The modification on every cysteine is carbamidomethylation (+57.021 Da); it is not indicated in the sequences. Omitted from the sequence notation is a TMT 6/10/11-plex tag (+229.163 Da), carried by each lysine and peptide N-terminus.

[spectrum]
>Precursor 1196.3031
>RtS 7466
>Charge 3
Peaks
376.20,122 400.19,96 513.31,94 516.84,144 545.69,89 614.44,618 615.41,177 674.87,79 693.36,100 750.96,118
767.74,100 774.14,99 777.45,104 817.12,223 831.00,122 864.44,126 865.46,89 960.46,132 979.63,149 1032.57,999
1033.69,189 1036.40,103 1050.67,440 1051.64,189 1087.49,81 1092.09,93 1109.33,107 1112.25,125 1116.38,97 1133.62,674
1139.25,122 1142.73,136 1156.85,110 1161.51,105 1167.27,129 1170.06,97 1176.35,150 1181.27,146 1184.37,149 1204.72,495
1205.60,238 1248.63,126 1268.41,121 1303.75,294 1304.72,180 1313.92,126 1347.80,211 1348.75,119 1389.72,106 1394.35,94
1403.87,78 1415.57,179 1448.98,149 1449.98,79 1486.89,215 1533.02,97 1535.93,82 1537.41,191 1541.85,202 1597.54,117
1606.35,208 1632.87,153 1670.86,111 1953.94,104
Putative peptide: LGITPPGNAPTVTSMSSINNTVATPASYHTK at M+1 [0.80]
Observed mass: 3585.887 Da (M+1 peak)
Interpreted peaks: 376.20: y1, 400.19: b2, 513.31: b3, 516.84: y7 2+, 614.44: y3 or b4, 674.87: b12 2+, 777.45: y4, 817.12: y13 2+, 864.44: y5, 865.46: y5 iso1, 960.46: y16 2+, 979.63: b8, 1032.57: y7, 1033.69: y7 iso1, 1050.67: b9, 1051.64: b9 iso1, 1133.62: y8, 1170.06: y20 2+, 1204.72: y9, 1205.60: y9 iso1, 1248.63: b11, 1303.75: y10, 1304.72: y10 iso1, 1347.80: b12, 1348.75: b12 iso1, 1389.72: y25 2+, 1448.98: b13, 1449.98: b13 iso1, 1486.89: y27 2+ or b28 2+, 1535.93: b14, 1537.41: y28 2+, 1632.87: y13, 1953.94: b18

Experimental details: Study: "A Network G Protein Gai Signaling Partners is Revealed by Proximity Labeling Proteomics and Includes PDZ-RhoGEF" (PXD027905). Origin (species): Homo sapiens. The peptides result from digestion with trypsin. Fragment spectra were generated by CID and measured on Orbitrap Fusion. Fragment m/z values are accurate only to about 0.5.